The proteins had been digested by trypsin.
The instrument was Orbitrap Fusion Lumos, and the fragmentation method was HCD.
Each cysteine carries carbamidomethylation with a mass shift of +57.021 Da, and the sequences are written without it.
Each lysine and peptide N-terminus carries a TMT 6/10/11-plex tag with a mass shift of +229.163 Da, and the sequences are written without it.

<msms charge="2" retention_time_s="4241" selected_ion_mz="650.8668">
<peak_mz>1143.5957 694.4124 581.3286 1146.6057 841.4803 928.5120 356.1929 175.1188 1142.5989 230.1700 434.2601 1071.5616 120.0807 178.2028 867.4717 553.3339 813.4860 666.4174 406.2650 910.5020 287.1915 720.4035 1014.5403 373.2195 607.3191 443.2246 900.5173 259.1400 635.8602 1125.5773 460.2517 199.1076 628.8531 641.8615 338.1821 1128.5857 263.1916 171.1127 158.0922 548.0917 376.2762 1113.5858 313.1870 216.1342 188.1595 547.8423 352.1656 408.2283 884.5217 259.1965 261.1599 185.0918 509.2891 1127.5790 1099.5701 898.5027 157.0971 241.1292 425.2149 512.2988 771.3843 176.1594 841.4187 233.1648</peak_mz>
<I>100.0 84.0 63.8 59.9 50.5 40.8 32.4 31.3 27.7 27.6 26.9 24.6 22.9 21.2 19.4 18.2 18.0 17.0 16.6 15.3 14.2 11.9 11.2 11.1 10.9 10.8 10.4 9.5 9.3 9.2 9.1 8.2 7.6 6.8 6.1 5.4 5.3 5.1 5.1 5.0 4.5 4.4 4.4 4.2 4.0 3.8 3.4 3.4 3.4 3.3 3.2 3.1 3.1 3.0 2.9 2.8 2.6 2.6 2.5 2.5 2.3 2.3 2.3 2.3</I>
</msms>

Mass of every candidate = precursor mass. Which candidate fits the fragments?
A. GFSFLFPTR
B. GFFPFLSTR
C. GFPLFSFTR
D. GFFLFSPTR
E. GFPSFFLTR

D; GFFLFSPTR. b and y ions matched to peaks: 7 for A, 7 for B, 5 for C, 13 for D and 5 for E.

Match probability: 0.99
What each peak is:
mz,ion
175.1188,y1
373.2195,y3
460.2517,y4
607.3191,y5
720.4035,y6
867.4717,y7
1014.5403,y8
287.1915,b1
434.2601,b2
581.3286,b3
694.4124,b4
841.4803,b5
928.5120,b6
158.0922,y1-17
259.1400,y2-17
356.1929,y3-17
443.2246,y4-17
910.5020,b6-18
259.1965,a1
406.2650,a2
553.3339,a3
666.4174,a4
813.4860,a5
900.5173,a6
641.8615,precursor-18^2
157.0971,internal-SP-28
171.1127,internal-PT-28
185.0918,internal-SP
199.1076,internal-PT
233.1648,internal-FL-28
261.1599,internal-FL
408.2283,internal-FFL
120.0807,immonium F
230.1700,cleaved tag